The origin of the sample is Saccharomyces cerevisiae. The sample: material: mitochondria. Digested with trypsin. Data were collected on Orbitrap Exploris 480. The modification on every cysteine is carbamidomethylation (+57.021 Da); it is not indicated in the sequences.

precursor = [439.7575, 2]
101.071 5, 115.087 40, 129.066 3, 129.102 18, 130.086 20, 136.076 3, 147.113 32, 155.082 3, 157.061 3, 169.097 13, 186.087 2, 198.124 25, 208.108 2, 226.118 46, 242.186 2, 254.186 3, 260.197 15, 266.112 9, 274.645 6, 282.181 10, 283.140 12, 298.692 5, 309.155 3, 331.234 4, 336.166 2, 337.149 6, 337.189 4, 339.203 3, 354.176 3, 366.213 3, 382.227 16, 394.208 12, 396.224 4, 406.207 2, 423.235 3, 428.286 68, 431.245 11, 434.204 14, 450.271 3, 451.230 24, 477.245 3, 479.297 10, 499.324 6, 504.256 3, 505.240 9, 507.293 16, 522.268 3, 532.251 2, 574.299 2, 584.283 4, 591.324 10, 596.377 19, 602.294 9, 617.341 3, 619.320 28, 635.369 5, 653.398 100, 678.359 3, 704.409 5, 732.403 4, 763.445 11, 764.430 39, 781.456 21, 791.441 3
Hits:
1. PQGPAPAIK, probability 99%
Formula: C40H67N11O11 | Calculated monoisotopic mass: 877.5022 Da | Precursor mass error: -1.9 ppm | From protein: ATP synthase subunit f, mitochondrial (ATP17, Q06405) | Precursor neutral mass: 877.500 Da | Order not fixed by the main ion series: none
Ions assigned: 101.071 is imm(Q) | 129.102 is y1-H2O | 130.086 is y1-NH3 | 147.113 is y1 | 155.082 is int. GP | 169.097 is int. PA | 186.087 is int. QG | 198.124 is a2 | 208.108 is b2-H2O | 226.118 is b2 | 242.186 is y2-H2O | 260.197 is y2 | 266.112 is b3-NH3 | 282.181 is int. PAI | 283.140 is b3 | 298.692 is y6(2+) | 331.234 is y3 | 337.189 is int. PAPA | 354.176 is int. QGPA | 423.235 is a5 | 428.286 is y4 | 431.245 is precursor-NH3(2+) | 434.204 is b5-NH3 | 450.271 is int. PAPAI | 451.230 is b5 | 499.324 is y5 | 591.324 is a7 | 596.377 is y6 | 602.294 is b7-NH3 | 619.320 is b7 | 653.398 is y7 | 704.409 is a8 | 732.403 is b8 | 764.430 is y8-NH3 | 781.456 is y8